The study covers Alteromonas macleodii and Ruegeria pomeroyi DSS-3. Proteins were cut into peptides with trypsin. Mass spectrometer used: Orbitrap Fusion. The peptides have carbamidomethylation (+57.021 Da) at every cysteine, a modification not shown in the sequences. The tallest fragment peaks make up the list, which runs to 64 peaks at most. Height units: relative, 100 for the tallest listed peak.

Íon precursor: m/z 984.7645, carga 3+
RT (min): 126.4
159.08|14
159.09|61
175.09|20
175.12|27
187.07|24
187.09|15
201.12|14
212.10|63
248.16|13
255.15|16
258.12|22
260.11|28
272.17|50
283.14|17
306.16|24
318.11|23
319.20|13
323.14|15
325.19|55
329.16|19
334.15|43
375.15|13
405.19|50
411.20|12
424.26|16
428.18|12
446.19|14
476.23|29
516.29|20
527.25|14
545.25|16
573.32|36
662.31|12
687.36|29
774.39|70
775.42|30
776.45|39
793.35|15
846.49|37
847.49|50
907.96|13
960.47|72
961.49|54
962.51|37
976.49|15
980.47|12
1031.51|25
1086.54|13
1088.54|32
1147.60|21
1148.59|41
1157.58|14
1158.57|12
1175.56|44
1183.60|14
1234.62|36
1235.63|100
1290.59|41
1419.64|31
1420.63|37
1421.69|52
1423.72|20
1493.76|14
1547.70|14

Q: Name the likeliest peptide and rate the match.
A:
1) FWAAWMSDPANQQEDSGAWSNGPFPR [confident]

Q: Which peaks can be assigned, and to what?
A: 159.09 -> immonium W, 175.12 -> y1, 255.15 -> y2-17, 272.17 -> y2, 283.14 -> internal PAN, 306.16 -> a2, 329.16 -> internal WAA, 334.15 -> b2, 405.19 -> b3, 411.20 -> internal PANQ, 476.23 -> b4, 516.29 -> y4, 573.32 -> y5, 662.31 -> b5, 687.36 -> y6, 774.39 -> y7, 793.35 -> b6, 960.47 -> y8, 1031.51 -> y9, 1088.54 -> y10, 1175.56 -> y11, 1290.59 -> y12, 1419.64 -> y13, 1420.63 -> y13 13C, 1547.70 -> y14
Probably mixed in: DAMQPNLVQTLENNPAFVHGGPFANIAHGCNSVIATK (4+, m/z 983.98): 187.07 -> b2, 248.16 -> y2, 318.11 -> b3, 319.20 -> y3, 1086.54 -> y10, 1157.58 -> y11